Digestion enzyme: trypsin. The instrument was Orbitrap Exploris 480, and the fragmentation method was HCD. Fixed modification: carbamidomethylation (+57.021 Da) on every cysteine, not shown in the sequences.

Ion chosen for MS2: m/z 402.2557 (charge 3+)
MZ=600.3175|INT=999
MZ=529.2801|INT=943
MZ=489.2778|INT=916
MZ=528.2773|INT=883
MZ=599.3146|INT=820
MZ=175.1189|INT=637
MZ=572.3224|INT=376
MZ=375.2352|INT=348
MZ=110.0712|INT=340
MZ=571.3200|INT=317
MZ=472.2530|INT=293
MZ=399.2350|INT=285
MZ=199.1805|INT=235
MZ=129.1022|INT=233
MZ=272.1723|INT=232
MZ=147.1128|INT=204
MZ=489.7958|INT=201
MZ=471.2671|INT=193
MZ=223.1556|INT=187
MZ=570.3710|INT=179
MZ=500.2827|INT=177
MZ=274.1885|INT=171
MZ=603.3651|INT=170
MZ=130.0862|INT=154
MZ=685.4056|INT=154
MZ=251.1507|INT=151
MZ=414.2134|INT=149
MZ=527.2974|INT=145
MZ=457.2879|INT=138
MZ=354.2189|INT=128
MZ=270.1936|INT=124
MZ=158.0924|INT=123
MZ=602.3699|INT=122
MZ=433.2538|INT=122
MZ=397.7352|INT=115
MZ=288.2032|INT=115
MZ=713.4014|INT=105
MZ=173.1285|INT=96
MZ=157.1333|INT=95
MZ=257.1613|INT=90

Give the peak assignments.
147.1128 = y1 +K | 457.2879 = y4 +GRP | 570.3710 = y5 +L | 354.2189 = y6^2 +H | 397.7352 = y7^2 +S | 433.2538 = y8^2 +A | 489.7958 = y9^2 +L | 129.1022 = y1-H2O | 130.0862 = y1-NH3 | 199.1805 = a2 | 110.0712 = imm. H

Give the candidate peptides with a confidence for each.
IILASHLGRPK
Assignment confidence: secure, 99%
Apparently also in the isolation window: RLEEALNTVR, 3+, precursor 400.89. Ions: 175.1189 = y1 | 270.1936 = b2 | 274.1885 = y2 | 375.2352 = y3 | 399.2350 = b3 | 489.2778 = y4 | 528.2773 = b4 | 599.3146 = b5